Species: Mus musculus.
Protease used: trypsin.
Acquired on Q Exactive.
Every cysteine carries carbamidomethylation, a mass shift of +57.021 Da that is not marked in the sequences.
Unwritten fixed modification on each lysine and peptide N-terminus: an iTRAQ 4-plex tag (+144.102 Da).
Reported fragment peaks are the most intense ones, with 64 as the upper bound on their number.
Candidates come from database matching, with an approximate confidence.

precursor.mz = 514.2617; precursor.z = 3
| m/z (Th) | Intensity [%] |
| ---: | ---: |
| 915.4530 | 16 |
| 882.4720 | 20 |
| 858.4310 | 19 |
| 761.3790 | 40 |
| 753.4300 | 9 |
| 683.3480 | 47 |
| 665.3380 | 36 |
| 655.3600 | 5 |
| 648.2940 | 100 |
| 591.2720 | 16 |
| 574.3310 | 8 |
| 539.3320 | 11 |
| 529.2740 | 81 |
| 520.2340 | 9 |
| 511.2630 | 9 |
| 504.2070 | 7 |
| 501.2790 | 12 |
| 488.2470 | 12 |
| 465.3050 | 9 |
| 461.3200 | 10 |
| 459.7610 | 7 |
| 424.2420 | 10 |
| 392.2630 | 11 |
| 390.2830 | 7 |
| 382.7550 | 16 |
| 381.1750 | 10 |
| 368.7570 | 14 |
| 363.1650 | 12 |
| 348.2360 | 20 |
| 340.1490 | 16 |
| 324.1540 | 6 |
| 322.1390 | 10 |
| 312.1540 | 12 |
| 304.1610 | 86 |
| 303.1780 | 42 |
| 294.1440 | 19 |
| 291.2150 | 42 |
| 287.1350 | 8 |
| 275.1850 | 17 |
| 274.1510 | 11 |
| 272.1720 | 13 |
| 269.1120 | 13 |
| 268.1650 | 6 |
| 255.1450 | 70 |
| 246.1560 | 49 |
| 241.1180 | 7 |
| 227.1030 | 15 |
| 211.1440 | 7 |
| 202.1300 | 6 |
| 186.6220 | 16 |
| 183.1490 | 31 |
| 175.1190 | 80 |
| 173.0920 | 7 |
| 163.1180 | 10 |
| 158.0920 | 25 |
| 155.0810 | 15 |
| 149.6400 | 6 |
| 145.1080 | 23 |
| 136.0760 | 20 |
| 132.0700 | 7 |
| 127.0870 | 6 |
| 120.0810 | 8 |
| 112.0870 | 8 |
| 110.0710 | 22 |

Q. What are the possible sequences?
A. GTPEPGPLGATDER
Match confidence: 99%

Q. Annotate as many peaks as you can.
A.
  175.1190 y1
  304.1610 y2
  520.2340 y4
  591.2720 y5
  648.2940 y6
  761.3790 y7
  858.4310 y8
  915.4530 y9
  202.1300 b1
  303.1780 b2
  529.2740 b4
  683.3480 b6
  158.0920 y1-NH3
  287.1350 y2-NH3
  511.2630 b4-H2O
  665.3380 b6-H2O
  275.1850 a2
  501.2790 a4
  127.0870 int PG-CO
  155.0810 int PG
  173.0920 int AT
  183.1490 int PL-CO
  211.1440 int PL
  227.1030 int PE
  268.1650 int GPL
  324.1540 int PEP
  381.1750 int PEPG
  112.0870 Imm-R-NH3
  145.1080 intact tag

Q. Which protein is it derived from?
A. Aspartyl aminopeptidase (Dnpep, Q9Z2W0), residues 200 to 213; number of other genes with the same peptide: 1.

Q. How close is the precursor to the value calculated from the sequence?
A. The deviation from the calculated m/z of 514.2623 is -1.2 ppm.

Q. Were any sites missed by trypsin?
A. Count: 0.